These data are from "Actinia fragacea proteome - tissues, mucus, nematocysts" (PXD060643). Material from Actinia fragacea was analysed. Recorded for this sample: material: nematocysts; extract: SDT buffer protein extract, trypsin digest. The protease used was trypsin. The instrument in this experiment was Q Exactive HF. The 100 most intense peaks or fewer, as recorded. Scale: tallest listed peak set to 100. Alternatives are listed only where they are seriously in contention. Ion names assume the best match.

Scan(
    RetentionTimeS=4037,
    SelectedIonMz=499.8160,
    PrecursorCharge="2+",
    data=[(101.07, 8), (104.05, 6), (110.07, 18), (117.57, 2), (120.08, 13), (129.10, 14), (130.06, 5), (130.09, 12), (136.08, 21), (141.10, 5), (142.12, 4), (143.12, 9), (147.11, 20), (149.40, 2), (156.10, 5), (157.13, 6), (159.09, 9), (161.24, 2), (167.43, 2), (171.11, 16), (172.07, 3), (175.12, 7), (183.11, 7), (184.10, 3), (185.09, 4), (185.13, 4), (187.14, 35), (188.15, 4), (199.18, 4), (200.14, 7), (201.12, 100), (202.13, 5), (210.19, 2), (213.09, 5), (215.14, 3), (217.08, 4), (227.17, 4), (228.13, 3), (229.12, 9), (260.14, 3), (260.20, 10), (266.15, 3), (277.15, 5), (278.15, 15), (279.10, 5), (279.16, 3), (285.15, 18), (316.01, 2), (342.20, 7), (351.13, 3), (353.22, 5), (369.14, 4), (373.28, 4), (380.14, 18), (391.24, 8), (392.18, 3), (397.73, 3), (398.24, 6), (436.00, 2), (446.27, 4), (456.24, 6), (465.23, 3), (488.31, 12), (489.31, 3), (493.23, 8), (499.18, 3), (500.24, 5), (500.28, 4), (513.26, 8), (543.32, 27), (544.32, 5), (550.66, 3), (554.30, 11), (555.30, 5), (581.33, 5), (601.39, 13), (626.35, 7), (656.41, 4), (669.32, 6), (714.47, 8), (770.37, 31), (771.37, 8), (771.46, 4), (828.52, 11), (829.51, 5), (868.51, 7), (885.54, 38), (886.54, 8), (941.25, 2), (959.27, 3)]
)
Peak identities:
y1 +K 147.11
y2 +L 260.20
y3 +I 373.28
y4 +D 488.31
y5 +I 601.39
y6 +L 714.47
y7 +N 828.52
y8 +G 885.54
b2 +IG 171.11
b3 +N 285.15
b4 +L 398.24
b6 +ID 626.35
y1-H2O 129.10
y1-NH3 130.09
y8-NH3 868.51
a2 143.12
int. LID 342.20
int. NLID 456.24
y4 iso1 489.31
y8 iso1 886.54
Candidate: IGNLIDILK (50%); LGNLLDLIK (50%)
The sequence fits with Ile and with Leu.
Measured neutral mass: 997.617 Da